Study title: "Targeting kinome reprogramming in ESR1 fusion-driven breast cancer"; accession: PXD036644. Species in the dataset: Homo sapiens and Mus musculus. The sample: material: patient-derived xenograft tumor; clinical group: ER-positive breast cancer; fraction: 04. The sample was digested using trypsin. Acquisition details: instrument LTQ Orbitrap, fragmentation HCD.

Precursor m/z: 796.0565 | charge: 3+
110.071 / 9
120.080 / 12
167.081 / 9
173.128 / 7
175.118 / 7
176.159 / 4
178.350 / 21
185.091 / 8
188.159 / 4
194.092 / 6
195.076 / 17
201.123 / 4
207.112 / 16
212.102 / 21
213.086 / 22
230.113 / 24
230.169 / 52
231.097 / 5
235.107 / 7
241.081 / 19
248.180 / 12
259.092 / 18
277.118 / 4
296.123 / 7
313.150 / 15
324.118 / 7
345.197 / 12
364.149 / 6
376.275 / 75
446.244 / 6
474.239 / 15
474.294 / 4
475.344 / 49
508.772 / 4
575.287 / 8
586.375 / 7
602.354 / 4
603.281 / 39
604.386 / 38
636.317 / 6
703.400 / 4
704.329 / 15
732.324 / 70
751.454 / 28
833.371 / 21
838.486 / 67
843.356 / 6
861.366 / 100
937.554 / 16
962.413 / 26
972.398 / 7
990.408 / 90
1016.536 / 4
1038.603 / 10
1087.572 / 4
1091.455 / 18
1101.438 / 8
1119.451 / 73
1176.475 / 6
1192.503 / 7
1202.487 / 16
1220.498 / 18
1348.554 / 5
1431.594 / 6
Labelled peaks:
376.28: y1 +K[TMT6plex]
475.34: y2 +V
604.39: y3 +E
751.45: y4 +F
838.49: y5 +S
937.55: y6 +V
1038.60: y7 +T
345.20: b1 +[TMT6plex]-D
474.24: b2 +E
603.28: b3 +E
732.32: b4 +E
861.37: b5 +E
990.41: b6 +E
1119.45: b7 +E
1220.50: b8 +T
1348.55: b9 +Q
586.38: y3-H2O
843.36: b5-H2O
972.40: b6-H2O
1101.44: b7-H2O
1202.49: b8-H2O
1431.59: b10-H2O
446.24: a2
575.29: a3
704.33: a4
833.37: a5
962.41: a6
1091.46: a7
1192.50: a8
173.13: internal TV-CO
201.12: internal TV
207.11: internal SF-CO
212.10: internal TQ-H2O
213.09: internal ET-H2O
230.11: internal TQ
231.10: internal ET
235.11: internal SF
241.08: internal EE-H2O
259.09: internal EE
277.12: internal FE
364.15: internal SFE
120.08: Imm-F
230.17: intact tag
Candidate sequences: {"[TMT6plex]-DEEEEEETQTVSFEVK[TMT6plex]": 0.99}
Modified residues: a TMT 6/10/11-plex tag on the N-terminus and a TMT 6/10/11-plex tag on K16
Chemical formula: C96[13C]8H162N20[15N]2O41
Monoisotopic mass: 2385.1477 Da
Precursor error: -0.0 ppm
Bonds covered: 15 of 15